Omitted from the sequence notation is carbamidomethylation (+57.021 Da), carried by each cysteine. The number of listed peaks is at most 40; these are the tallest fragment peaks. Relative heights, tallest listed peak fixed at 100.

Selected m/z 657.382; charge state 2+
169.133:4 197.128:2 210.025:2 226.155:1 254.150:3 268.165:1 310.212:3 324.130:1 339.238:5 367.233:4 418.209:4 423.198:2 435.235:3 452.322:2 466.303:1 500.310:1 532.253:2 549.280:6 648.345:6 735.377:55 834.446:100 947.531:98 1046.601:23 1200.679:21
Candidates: {"IGPVLVSVNPYR": 0.99}
Mods: none; Formula: C61H100N16O16; Intensity explained: 97%; Bonds covered: 8 of 11; Protein: Unconventional myosin-Ic (MYO1C, O00159); Protein's organism: Homo sapiens; Cleavage: one end was not made by the enzyme; Order not fixed by the main ion series: G2-P3, P10-R12
Fragment ions: PV-28 internal = 169.133, PV internal = 197.128, GPV internal = 254.150, b3 = 268.165, PVL internal = 310.212, a4 = 339.238, b4 = 367.233, y3-17 = 418.209, y3 = 435.235, y4-17 = 532.253, y4 = 549.280, y5 = 648.345, y6 = 735.377, y7 = 834.446, y8 = 947.531, y9 = 1046.601, y11 = 1200.679

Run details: This sample is of Homo sapiens origin. The peptides result from digestion with trypsin. The instrument used was Q Exactive.